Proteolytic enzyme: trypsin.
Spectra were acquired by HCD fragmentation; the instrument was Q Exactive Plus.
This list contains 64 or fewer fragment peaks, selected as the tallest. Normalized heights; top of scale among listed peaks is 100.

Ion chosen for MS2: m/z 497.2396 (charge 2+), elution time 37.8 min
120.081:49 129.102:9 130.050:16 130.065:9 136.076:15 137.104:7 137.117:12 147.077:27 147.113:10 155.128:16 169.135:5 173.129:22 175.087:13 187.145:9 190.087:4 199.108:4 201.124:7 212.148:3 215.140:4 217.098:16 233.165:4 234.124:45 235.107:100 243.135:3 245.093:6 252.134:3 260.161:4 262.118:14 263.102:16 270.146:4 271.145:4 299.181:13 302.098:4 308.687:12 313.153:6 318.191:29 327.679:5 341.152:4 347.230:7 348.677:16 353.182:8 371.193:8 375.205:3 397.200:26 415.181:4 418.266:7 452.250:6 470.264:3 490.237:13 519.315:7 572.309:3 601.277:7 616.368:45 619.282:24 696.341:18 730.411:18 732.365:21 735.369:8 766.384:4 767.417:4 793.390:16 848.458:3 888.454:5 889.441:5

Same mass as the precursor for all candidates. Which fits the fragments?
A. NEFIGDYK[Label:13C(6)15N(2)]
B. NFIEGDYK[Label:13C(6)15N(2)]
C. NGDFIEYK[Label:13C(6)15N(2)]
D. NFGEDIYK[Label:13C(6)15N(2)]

Option B, NFIEGDYK[Label:13C(6)15N(2)].

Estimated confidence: very high, 99%
Peak identities: 155.128 y1; 318.191 y2; 490.237 y4; 619.282 y5; 732.365 y6; 262.118 b2; 375.205 b3; 137.117 y1-18; 601.277 y5-18; 245.093 b2-17; 234.124 a2; 302.098 internal EGD; 415.181 internal IEGD; 120.081 immonium F; 136.076 immonium Y